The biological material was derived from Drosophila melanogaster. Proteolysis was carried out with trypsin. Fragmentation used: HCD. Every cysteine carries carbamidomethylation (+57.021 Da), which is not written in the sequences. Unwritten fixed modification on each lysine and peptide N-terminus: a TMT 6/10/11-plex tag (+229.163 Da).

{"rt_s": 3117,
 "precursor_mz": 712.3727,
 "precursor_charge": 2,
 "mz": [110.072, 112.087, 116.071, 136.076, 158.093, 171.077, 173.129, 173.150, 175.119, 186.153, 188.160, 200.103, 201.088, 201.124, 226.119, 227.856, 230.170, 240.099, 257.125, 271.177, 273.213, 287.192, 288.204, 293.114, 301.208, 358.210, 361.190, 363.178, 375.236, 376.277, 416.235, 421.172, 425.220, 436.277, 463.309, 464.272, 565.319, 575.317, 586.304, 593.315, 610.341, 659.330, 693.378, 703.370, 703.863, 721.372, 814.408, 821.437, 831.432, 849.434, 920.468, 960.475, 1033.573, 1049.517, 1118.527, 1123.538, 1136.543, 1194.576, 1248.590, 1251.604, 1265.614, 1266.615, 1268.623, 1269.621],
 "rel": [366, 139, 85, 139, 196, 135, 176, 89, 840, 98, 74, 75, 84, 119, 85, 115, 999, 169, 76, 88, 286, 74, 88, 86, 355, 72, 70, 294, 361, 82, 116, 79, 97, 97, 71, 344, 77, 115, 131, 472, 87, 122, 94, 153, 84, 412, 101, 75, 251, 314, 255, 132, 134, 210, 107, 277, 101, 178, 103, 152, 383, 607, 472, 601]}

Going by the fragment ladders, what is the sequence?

Taking the precursor at m/z 712.3727 with its charge of 2+, we get a neutral mass of 1422.731 Da.

With water plus a proton (19.018) as the starting point, the y ladder from the C-terminus reads:
y1 175.119: +156.101 = R
y2 288.204: +113.085 = L/I
y3 375.236: +87.032 = S
y5 575.317: +200.081 = a gap that fits A + E (order open)
y6 703.370: +128.053 = Q
y7 831.432: +128.062 = Q
y8 960.475: +129.043 = E
y9 1123.538: +163.063 = Y
Final y -> MH+: 300.20 = A with the terminal +229.16

b series (read from the N-terminus; start 1.007, a proton):
b1 301.208: +300.201 = A with the terminal +229.16
b2 464.272: +163.064 = Y
b3 593.315: +129.043 = E
b4 721.372: +128.057 = Q
b5 849.434: +128.062 = Q
b6 920.468: +71.034 = A
b7 1049.517: +129.049 = E
b8 1136.543: +87.026 = S
Difference between MH+ less water and the last b ion: 269.18 = a gap that fits L/I + R (order open)

So the match is AYEQQAESLR, and its mass works out to 1422.731 Da. The steps do not tell L from I, so the letters chosen there are not shown by the ladders.

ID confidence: firm, 99%
Interpreted peaks:
112.087 imm(R-NH3)
136.076 imm(Y)
158.093 y1-NH3
173.129 int(SL-CO)
175.119 y1
200.103 int(QA)
201.088 int(AE)
201.124 int(SL)
230.170 whole tag
257.125 int(QQ)
271.177 y2-NH3
273.213 a1
288.204 y2
293.114 int(YE)
301.208 b1
358.210 y3-NH3
375.236 y3
421.172 int(YEQ)
436.277 a2
464.272 b2
565.319 a3
575.317 y5
593.315 b3
693.378 a4
703.370 y6
703.863 prec-NH3++
721.372 b4
814.408 y7-NH3
821.437 a5
831.432 y7
849.434 b5
920.468 b6
960.475 y8
1049.517 b7
1118.527 b8-H2O
1123.538 y9
1136.543 b8